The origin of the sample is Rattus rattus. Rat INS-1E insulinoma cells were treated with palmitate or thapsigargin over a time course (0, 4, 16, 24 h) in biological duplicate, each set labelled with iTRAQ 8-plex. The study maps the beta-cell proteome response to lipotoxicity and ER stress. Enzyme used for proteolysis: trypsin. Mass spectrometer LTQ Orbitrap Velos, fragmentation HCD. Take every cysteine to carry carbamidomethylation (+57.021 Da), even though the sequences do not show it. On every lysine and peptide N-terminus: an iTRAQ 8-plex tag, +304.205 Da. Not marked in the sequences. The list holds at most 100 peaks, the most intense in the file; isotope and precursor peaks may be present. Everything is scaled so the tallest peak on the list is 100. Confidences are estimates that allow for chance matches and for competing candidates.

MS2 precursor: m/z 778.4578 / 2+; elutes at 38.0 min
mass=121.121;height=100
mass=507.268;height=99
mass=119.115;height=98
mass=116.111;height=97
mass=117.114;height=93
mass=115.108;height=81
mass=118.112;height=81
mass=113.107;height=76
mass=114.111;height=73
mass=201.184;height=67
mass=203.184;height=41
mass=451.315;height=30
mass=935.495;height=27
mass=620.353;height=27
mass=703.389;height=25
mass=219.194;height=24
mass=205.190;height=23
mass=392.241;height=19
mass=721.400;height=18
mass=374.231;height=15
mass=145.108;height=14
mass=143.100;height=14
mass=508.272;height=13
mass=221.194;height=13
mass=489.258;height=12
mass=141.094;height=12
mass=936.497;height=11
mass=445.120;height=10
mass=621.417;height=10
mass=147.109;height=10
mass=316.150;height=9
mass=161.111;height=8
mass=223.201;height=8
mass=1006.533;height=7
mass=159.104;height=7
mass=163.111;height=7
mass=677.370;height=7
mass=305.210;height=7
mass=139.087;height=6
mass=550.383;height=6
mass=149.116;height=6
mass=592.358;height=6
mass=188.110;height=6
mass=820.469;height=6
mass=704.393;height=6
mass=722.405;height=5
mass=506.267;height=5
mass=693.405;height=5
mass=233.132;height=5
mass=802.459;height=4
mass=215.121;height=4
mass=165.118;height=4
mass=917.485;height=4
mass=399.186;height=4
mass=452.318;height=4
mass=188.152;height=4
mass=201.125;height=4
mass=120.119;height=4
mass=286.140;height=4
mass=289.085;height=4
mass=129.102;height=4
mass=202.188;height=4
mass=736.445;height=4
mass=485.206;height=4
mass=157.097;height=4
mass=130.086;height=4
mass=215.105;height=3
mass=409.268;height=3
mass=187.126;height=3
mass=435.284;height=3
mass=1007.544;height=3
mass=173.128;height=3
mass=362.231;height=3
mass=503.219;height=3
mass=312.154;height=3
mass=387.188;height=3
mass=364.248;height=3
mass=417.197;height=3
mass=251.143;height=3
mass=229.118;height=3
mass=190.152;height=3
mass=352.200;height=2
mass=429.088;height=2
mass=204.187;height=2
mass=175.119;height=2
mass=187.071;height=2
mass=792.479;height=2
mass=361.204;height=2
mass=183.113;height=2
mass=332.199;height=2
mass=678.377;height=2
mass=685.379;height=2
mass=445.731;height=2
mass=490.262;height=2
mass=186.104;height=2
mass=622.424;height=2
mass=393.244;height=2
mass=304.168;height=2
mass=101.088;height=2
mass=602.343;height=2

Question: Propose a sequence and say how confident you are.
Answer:
1. SDLTVDAVK, 99%

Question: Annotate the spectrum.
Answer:
m/z 113.107: reporter
m/z 114.111: reporter
m/z 115.108: reporter
m/z 116.111: reporter
m/z 117.114: reporter
m/z 118.112: reporter
m/z 119.115: reporter
m/z 120.119: reporter
m/z 121.121: reporter
m/z 173.128: internal-TV-CO
m/z 183.113: internal-TV-H2O
m/z 187.071: internal-DA
m/z 201.125: internal-TV
m/z 215.105: internal-VD
m/z 229.118: internal-DL
m/z 286.140: internal-VDA
m/z 305.210: cleaved tag
m/z 316.150: internal-TVD
m/z 364.248: a1
m/z 387.188: internal-TVDA
m/z 392.241: b1
m/z 393.244: b1 isotope
m/z 451.315: y1
m/z 452.318: y1 isotope
m/z 489.258: b2-H2O
m/z 490.262: b2-H2O isotope
m/z 507.268: b2
m/z 508.272: b2 isotope
m/z 550.383: y2
m/z 592.358: a3
m/z 602.343: b3-H2O
m/z 620.353: b3
m/z 621.417: y3
m/z 622.424: y3 isotope
m/z 693.405: a4
m/z 703.389: b4-H2O
m/z 704.393: b4-H2O isotope
m/z 721.400: b4
m/z 722.405: b4 isotope
m/z 736.445: y4
m/z 792.479: a5
m/z 802.459: b5-H2O
m/z 820.469: b5
m/z 917.485: b6-H2O
m/z 935.495: b6
m/z 936.497: b6 isotope
m/z 1006.533: b7
m/z 1007.544: b7 isotope